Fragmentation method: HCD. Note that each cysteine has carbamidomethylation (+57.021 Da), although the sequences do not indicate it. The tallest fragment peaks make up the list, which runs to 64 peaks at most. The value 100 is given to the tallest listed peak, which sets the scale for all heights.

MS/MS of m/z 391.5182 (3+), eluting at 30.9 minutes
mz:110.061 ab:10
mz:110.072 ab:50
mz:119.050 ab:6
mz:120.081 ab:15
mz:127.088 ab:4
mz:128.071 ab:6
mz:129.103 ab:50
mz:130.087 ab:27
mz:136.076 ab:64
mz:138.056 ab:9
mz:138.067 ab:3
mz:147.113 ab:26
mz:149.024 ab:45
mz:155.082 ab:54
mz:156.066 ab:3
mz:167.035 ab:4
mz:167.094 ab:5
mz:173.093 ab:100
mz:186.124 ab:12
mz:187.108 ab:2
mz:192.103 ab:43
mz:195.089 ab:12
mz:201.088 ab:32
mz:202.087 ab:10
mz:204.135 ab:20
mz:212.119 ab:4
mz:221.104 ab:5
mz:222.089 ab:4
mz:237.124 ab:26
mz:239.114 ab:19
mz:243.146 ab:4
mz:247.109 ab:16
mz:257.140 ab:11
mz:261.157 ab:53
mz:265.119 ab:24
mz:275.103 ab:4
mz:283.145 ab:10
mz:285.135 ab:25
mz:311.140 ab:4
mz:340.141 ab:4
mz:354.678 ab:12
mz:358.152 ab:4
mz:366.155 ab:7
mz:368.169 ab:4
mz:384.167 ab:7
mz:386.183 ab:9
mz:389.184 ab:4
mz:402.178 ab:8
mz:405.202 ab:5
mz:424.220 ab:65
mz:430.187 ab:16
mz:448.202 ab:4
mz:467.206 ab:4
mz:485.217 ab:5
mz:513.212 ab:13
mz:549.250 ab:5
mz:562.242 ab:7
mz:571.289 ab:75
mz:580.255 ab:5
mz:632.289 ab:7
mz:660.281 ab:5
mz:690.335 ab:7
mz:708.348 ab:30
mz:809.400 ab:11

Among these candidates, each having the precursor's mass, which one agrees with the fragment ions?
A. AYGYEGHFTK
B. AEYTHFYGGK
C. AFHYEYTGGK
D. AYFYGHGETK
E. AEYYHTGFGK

The answer is B. In terms of matched b and y ions, the counts are 1 for A, 10 for B, 4 for C, 2 for D and 6 for E.

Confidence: 99%
Labelled peaks: 110.072 H immonium, 120.081 F immonium, 129.103 y_1-H2O+, 130.087 y_1-NH3+, 136.076 Y immonium, 147.113 y_1+, 173.093 a_2+, 186.124 y_2-H2O+, 187.108 y_2-NH3+, 201.088 b_2+, 204.135 y_2+, 221.104 internal-TH-H2O, 237.124 internal-YT-CO, 239.114 internal-TH, 243.146 y_3-H2O+, 247.109 internal-YT-H2O, 257.140 internal-HF-CO, 261.157 y_3+, 265.119 internal-YT, 283.145 internal-FY-CO, 285.135 internal-HF, 311.140 internal-FY, 354.678 y_6++, 384.167 internal-YTH-H2O, 386.183 internal-THF, 402.178 internal-YTH, 405.202 y_7++, 424.220 y_4+, 448.202 internal-HFY, 549.250 internal-YTHF, 571.289 y_5+, 708.348 y_6+, 809.400 y_7+